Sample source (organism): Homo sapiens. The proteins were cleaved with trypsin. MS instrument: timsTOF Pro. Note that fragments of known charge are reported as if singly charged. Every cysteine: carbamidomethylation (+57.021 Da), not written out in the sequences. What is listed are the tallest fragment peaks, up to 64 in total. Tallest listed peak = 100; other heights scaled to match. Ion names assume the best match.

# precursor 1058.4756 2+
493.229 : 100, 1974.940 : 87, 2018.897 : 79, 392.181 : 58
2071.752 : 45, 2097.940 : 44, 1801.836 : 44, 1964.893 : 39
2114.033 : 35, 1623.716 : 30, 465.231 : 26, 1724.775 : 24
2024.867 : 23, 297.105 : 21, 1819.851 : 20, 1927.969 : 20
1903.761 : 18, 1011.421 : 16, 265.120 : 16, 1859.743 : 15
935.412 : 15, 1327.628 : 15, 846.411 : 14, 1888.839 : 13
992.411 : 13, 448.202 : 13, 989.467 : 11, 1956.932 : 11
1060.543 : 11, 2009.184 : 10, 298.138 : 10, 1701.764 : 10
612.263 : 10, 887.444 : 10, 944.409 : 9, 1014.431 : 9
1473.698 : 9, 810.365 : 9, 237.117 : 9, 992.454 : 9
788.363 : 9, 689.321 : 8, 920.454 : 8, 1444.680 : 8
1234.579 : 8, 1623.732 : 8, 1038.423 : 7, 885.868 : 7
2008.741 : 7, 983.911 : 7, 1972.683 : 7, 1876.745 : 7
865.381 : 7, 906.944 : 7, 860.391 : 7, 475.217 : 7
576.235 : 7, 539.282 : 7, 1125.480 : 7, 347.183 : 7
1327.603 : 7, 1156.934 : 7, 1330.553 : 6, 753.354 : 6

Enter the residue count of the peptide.
It contains 18 residues.

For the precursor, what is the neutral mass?
Neutral mass: 2114.937 Da; formula: (m/z − 1.00728) × 2.

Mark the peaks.
y2 +YD = 297.105 | y8 = 935.412 | y11 +EGL = 1234.579 | y14 +PYE = 1623.716 | y15 +T = 1724.775 | y16^2 +Y = 944.409 | b3 +VEY = 392.181 | b4 +T = 493.229 | b6 +PY = 753.354 | b8 +EE = 1011.421 | b14^2 = 810.365 | b16 +VT = 1819.851 | b4-18 = 475.217 | b16-18 = 1801.836 | b17-18 = 1964.893 | a4 = 465.231

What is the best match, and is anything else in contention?
  VEYTPYEEGLHSVDVTYD (99%)

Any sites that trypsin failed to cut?
No site was missed.

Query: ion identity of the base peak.
The ion at m/z 493.229 is b4, corresponding to the first 4 residues (VEYT), charge 1+.